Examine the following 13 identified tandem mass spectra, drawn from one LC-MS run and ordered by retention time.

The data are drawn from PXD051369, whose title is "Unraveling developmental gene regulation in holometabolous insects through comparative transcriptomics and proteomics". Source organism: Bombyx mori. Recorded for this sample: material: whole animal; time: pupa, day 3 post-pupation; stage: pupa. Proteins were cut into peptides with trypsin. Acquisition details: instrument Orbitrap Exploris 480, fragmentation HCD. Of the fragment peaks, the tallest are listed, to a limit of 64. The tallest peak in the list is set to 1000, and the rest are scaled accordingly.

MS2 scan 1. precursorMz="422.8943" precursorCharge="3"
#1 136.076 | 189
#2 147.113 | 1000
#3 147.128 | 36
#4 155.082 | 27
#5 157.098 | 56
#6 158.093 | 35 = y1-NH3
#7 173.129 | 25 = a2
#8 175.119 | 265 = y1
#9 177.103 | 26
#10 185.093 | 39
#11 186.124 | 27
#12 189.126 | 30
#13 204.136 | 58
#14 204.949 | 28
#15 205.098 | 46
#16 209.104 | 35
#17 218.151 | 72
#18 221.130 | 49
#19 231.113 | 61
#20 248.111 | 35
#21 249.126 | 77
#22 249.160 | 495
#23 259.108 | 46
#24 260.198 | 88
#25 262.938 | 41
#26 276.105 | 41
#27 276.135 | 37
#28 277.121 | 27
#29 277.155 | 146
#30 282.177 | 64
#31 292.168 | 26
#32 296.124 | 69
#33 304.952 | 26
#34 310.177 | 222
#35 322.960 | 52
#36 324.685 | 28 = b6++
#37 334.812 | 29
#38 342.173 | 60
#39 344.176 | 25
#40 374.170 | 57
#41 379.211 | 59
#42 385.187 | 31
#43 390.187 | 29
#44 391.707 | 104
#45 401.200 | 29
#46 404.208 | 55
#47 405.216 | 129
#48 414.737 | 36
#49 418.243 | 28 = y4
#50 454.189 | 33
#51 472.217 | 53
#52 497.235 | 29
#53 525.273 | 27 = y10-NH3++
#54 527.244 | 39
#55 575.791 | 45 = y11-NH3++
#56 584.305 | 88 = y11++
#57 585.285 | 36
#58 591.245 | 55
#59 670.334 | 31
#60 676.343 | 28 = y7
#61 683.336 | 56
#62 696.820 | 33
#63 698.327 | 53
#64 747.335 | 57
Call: VTRPHGNSGSVR (good)
Molecular formula: C51H87N21O17
Bonds covered: 5 of 11
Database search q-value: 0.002

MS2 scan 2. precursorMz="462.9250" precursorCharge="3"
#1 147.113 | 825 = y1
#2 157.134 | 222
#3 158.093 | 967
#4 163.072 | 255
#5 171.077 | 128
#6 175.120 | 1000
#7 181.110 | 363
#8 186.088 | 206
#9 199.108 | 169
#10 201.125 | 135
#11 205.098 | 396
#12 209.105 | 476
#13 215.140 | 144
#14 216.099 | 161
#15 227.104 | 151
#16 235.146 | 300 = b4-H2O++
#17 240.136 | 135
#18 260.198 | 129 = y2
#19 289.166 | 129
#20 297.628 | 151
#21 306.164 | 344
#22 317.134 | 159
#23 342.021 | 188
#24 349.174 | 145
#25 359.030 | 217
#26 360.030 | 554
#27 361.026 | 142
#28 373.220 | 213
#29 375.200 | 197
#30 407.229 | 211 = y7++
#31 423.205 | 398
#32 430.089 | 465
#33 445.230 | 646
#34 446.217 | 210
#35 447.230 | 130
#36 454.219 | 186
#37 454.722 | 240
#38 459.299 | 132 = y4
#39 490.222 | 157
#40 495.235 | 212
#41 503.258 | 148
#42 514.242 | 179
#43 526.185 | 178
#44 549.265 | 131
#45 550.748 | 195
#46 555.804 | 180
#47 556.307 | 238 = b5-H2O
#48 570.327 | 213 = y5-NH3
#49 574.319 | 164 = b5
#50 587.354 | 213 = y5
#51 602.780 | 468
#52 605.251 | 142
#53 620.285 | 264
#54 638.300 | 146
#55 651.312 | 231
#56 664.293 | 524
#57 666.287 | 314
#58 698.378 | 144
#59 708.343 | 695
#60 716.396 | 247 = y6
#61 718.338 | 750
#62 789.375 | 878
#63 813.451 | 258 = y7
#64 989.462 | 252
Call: KKETSPEQQALK (firm)
Molecular formula: C59H103N17O21
Bonds covered: 6 of 11
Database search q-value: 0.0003
Probable co-eluting peptide: HALDDAER, 2+, precursor 463.72. Ions: y1 175.12, b2 209.11, y3 375.20, y5 605.25, y6 718.34, y7 789.38

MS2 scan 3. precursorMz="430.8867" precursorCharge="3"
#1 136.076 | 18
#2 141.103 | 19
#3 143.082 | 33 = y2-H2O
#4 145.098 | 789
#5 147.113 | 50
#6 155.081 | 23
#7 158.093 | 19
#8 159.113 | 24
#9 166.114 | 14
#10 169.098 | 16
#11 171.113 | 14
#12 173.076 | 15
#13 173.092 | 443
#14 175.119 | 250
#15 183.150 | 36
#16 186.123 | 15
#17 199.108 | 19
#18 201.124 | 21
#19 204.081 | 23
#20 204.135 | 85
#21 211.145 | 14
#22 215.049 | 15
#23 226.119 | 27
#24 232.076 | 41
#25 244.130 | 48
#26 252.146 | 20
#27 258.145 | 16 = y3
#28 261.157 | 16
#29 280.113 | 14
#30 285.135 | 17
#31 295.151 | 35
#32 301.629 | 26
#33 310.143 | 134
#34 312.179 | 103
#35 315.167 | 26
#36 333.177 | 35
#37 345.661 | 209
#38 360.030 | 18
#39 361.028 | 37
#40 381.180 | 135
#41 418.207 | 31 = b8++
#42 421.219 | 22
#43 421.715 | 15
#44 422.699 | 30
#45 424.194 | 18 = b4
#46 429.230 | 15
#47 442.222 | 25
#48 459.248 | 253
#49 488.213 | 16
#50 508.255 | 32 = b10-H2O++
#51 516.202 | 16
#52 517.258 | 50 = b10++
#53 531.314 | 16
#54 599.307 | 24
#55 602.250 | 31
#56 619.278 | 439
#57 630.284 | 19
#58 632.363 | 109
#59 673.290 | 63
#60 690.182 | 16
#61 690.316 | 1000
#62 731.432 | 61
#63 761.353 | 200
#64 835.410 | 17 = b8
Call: ASHQKPADPTPAA (good)
Molecular formula: C55H87N17O19
Bonds covered: 3 of 12
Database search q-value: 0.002

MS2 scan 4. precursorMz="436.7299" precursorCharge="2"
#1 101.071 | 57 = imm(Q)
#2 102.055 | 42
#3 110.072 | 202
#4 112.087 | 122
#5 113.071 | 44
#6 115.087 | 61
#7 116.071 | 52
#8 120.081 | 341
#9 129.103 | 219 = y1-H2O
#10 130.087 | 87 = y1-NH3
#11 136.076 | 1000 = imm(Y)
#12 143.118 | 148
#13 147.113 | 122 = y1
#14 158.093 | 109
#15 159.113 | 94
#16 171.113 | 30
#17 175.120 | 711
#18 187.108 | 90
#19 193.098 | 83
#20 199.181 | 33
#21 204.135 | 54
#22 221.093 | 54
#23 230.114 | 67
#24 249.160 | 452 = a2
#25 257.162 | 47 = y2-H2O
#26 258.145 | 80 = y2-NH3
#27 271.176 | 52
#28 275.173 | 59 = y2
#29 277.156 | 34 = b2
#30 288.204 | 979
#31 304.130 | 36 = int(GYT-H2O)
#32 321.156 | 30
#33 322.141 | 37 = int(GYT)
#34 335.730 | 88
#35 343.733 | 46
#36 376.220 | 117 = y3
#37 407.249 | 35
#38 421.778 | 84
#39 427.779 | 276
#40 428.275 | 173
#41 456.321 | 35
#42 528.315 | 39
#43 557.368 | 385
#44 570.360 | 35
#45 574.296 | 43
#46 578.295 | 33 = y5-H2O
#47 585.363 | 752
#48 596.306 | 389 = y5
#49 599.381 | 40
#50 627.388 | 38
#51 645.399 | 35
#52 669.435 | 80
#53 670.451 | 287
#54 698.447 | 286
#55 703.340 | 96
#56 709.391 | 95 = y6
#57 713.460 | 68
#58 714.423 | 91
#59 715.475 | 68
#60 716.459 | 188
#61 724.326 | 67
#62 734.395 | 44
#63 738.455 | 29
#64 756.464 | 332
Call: YIGYTQK (firm)
Molecular formula: C41H61N9O12
Bonds covered: 5 of 6
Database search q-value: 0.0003

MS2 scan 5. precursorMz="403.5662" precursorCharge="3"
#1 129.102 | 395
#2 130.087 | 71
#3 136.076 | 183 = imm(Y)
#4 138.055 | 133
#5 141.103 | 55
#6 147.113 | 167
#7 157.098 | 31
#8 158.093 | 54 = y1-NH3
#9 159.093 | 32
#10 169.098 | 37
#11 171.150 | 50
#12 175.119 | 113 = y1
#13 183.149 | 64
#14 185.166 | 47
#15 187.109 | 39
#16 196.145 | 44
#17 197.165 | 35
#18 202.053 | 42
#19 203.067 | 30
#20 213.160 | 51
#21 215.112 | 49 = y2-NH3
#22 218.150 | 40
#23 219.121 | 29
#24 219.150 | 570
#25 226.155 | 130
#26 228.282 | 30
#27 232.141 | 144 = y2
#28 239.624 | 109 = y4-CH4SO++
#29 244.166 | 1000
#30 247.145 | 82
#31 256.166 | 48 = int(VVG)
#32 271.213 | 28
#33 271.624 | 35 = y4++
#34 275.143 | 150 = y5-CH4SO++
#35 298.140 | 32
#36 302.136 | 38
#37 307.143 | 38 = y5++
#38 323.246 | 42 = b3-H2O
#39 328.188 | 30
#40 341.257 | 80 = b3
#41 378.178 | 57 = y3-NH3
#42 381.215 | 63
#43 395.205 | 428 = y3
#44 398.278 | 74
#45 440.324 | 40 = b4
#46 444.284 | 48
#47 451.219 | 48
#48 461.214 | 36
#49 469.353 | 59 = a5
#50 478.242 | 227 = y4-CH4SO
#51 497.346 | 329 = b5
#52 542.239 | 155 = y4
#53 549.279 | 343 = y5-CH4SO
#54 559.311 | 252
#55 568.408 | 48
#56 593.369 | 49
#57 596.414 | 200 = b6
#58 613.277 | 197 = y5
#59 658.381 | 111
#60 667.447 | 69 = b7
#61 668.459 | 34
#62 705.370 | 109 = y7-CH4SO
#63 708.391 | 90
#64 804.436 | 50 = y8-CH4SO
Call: KLVVGVAM(ox)YGR (firm)
Molecular formula: C54H93N15O14S
Bonds covered: 8 of 10
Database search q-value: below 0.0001

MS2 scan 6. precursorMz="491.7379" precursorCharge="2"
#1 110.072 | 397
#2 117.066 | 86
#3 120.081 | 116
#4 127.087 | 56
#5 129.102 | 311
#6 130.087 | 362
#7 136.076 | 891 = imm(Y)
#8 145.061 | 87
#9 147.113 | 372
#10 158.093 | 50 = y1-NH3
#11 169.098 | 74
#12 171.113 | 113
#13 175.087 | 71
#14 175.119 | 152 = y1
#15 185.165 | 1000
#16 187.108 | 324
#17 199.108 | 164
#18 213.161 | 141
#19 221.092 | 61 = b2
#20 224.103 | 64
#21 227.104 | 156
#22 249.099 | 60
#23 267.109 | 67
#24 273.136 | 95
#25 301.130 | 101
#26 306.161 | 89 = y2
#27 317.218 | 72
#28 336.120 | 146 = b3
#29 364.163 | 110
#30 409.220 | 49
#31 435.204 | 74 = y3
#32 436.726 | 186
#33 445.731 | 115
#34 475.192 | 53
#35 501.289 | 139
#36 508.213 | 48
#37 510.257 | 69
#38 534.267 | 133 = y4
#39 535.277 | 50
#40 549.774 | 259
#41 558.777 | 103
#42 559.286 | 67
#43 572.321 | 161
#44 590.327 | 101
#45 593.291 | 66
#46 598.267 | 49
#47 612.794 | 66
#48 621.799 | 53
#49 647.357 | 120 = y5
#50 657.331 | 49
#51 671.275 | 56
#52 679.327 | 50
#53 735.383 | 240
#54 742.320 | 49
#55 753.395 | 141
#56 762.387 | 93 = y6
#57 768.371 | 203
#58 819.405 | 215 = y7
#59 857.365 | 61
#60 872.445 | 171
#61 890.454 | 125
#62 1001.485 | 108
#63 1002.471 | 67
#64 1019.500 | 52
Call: YGDIVEMR (firm)
Molecular formula: C42H67N11O14S
Bonds covered: 7 of 7
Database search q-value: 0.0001
Protein's organism: Bombyx mori

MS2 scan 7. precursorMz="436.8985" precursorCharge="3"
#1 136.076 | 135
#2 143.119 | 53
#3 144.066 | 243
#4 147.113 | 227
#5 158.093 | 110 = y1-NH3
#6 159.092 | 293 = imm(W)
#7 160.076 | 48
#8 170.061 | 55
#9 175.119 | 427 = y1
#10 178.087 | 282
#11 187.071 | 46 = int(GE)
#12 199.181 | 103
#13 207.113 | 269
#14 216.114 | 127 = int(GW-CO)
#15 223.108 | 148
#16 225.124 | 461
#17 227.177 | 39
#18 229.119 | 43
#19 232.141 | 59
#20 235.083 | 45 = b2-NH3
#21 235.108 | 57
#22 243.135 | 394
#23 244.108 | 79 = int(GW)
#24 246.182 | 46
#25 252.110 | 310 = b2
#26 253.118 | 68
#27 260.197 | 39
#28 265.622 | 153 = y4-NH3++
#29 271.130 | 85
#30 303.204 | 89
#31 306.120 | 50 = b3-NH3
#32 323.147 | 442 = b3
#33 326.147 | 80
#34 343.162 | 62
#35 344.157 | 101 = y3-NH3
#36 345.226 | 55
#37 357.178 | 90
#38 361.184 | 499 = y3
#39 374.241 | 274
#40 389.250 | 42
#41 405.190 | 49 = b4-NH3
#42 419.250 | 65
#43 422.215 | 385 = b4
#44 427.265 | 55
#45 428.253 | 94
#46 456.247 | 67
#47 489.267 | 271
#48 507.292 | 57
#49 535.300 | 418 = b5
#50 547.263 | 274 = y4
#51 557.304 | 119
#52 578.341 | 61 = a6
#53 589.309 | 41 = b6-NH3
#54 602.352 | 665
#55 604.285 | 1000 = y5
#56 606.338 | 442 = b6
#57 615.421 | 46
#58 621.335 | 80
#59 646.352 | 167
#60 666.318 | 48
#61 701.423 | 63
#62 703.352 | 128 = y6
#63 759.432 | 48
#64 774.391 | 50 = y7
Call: NHAVLAVGWGER (firm)
Molecular formula: C58H89N19O16
Bonds covered: 9 of 11
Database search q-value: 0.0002

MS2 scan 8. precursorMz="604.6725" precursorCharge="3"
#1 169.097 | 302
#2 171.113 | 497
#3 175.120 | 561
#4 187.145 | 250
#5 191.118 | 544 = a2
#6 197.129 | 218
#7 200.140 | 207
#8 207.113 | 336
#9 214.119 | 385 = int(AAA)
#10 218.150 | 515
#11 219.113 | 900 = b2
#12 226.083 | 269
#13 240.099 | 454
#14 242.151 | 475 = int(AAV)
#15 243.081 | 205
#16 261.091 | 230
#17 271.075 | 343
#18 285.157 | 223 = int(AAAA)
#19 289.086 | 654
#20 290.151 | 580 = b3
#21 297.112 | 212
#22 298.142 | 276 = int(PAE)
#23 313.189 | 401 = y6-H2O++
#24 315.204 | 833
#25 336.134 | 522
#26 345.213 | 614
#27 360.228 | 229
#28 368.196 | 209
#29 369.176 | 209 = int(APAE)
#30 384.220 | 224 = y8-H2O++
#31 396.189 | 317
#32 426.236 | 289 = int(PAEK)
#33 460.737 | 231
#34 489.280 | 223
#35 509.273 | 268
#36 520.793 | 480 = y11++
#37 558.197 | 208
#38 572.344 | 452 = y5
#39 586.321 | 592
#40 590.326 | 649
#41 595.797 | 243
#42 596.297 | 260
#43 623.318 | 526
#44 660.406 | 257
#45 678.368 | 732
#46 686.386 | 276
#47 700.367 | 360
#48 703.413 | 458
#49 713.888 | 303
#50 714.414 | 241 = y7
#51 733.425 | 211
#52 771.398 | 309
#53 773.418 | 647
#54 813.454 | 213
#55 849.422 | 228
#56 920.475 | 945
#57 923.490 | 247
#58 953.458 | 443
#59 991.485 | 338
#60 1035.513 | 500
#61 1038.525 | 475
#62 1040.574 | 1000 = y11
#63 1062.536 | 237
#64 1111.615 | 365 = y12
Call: FAAVAAAVAPSAAAAPAEKK (good)
Molecular formula: C82H134N22O24
Bonds covered: 6 of 19
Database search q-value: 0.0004
Protein's organism: Bombyx mori
Probable co-eluting peptide: AVDGYITGVTGR, 2+, precursor 604.82. Ions: b2 171.11, y1 175.12, y5 489.28, y6 590.33, y7 703.41, y10 1038.53

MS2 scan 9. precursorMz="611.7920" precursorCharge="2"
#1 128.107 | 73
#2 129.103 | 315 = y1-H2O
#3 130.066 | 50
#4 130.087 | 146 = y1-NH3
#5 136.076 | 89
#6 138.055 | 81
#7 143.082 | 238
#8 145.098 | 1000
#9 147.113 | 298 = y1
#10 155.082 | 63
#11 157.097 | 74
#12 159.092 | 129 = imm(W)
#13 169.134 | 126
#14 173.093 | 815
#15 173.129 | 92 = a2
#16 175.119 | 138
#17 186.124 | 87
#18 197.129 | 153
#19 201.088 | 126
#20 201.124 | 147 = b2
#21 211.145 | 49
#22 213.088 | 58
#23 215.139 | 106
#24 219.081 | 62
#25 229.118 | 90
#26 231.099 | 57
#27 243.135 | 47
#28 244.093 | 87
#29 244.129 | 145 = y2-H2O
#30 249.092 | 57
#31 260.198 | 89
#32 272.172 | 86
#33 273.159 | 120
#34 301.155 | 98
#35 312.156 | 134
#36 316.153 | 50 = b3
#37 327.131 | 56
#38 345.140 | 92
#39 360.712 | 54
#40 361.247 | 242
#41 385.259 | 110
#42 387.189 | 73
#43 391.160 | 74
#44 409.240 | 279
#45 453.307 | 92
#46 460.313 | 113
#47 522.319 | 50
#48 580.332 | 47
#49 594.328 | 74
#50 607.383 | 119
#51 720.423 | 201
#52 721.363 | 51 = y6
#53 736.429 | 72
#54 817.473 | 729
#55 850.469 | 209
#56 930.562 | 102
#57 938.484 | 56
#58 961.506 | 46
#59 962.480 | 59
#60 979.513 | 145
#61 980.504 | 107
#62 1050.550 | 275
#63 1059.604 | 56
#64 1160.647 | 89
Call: ISDWTMVQDK (good)
Molecular formula: C53H83N13O18S
Bonds covered: 4 of 9
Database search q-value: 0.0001
Protein's organism: Bombyx mori
Probable co-eluting peptide: AASDIAM(ox)TELPPTHPIR, 3+, precursor 612.65. Ions: b2 143.08, y1 175.12, b4 345.14, y3 385.26, y7 817.47, y10 1160.65

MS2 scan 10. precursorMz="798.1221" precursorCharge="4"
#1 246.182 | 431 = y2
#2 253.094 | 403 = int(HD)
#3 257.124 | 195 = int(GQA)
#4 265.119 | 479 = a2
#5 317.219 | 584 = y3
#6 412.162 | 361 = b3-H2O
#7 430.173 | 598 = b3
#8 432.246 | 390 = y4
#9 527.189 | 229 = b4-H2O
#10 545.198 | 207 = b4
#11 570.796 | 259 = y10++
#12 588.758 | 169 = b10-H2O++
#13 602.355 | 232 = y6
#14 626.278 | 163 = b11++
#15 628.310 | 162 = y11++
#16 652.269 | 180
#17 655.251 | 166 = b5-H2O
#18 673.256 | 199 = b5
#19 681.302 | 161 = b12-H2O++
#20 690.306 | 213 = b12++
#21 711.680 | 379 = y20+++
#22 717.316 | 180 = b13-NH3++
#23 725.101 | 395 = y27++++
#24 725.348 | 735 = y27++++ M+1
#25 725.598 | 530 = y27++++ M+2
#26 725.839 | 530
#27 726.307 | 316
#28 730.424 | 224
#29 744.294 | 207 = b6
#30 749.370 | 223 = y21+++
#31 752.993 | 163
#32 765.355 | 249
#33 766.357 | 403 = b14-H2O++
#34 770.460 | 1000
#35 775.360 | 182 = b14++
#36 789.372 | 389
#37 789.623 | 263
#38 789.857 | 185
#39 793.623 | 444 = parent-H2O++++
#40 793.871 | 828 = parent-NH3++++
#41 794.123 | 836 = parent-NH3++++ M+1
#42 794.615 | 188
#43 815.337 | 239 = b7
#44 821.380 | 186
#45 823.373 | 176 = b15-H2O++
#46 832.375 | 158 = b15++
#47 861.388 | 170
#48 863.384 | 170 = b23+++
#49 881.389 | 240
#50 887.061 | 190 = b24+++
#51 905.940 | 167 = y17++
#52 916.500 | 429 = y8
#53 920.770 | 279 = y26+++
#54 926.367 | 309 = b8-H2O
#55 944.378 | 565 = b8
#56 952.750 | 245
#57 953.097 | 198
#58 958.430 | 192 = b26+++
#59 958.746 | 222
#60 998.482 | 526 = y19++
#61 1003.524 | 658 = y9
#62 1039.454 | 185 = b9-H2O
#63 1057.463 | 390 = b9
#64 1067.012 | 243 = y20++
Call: EYHDQAAEIHGQAVNAAEDHSWQAVDAVK (firm)
Molecular formula: C137H201N41O48
Bonds covered: 22 of 28
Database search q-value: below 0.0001
Protein's organism: Bombyx mori

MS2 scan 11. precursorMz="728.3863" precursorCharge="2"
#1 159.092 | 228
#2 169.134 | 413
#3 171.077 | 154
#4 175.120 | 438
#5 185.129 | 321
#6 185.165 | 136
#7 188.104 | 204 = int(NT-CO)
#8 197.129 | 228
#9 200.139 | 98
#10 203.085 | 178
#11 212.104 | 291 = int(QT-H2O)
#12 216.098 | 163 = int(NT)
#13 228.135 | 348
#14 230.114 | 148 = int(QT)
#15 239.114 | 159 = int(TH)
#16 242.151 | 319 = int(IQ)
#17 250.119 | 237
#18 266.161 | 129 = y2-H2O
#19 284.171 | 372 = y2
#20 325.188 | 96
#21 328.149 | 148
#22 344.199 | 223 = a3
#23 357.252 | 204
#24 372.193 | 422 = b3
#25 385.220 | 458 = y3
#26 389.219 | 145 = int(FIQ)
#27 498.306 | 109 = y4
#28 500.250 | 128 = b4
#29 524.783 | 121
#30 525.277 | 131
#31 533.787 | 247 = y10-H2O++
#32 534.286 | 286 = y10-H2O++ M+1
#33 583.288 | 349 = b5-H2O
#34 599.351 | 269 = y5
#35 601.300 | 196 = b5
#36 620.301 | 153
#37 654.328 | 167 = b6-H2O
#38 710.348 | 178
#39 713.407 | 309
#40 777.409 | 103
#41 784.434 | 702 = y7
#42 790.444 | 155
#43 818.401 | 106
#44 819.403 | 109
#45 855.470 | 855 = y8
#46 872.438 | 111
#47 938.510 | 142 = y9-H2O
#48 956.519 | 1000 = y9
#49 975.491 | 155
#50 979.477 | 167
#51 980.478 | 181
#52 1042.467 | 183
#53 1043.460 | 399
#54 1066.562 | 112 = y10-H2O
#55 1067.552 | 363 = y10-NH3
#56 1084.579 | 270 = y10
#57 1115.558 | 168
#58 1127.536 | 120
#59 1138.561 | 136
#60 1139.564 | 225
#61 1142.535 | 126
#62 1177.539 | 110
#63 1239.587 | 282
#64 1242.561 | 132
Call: (pyro)-QFIQTAANTITHK (firm)
Molecular formula: C65H102N18O20
Bonds covered: 8 of 12
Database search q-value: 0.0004

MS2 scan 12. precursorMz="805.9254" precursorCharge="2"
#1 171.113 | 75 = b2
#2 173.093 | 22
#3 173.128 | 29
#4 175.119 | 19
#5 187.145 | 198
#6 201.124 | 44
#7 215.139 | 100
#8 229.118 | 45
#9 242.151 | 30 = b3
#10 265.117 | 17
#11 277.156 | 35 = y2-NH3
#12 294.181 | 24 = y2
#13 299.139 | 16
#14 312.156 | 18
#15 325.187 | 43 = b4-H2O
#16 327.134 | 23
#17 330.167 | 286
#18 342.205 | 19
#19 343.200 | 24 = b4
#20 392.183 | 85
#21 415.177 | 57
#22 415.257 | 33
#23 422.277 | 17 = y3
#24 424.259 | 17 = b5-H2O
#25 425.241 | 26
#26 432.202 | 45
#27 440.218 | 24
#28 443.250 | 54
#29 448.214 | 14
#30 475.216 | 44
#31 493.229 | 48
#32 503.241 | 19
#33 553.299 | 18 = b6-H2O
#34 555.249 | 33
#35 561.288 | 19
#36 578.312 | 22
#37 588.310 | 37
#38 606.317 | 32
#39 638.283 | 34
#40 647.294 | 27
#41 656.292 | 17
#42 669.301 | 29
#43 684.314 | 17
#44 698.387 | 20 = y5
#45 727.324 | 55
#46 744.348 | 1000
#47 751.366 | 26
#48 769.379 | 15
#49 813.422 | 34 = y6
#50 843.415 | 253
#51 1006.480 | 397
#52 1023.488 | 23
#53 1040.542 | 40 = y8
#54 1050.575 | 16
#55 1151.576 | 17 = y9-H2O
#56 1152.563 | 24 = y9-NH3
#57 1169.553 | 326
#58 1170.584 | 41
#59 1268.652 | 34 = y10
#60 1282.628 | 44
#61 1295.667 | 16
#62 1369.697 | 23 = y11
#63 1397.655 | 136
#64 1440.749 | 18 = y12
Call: GLATVENLDFEKFK (good)
Molecular formula: C74H115N17O23
Bonds covered: 8 of 13
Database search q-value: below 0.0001
Protein's organism: Bombyx mori
Probable co-eluting peptide: TIDLYYVPGSAPC(cam)R, 2+, precursor 806.40. Ions: y1 175.12, b2 215.14, b3 330.17, y3 432.20, b4 443.25, y4 503.24, b5 606.32, y6 647.29, y7 744.35, b6 769.38, y8 843.42, y9 1006.48, y11 1282.63, y12 1397.66

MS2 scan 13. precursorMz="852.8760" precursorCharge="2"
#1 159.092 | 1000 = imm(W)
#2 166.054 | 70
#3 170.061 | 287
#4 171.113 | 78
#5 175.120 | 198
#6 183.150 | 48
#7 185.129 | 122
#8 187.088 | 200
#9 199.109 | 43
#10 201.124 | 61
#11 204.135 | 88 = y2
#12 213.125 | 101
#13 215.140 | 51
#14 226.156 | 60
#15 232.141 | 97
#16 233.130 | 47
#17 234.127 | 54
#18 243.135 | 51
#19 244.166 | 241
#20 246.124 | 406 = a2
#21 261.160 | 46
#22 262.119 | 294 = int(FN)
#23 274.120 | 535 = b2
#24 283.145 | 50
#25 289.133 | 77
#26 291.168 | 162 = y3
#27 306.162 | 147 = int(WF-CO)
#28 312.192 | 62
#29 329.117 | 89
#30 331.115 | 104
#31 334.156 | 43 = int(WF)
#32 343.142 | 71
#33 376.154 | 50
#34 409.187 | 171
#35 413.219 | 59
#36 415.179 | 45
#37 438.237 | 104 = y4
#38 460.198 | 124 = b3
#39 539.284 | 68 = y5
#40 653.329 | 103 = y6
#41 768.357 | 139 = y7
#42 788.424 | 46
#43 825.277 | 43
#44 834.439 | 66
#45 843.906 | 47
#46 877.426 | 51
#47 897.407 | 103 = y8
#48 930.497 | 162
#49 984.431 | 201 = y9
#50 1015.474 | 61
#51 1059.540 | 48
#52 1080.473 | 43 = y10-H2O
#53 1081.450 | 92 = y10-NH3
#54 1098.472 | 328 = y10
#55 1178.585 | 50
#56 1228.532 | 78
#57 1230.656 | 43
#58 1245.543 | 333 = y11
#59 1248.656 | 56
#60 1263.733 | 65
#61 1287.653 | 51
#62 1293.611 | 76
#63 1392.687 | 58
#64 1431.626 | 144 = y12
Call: SWWFNSEDNTFSGK (good)
Molecular formula: C78H101N19O25
Bonds covered: 11 of 13
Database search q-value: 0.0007
Protein's organism: Bombyx mori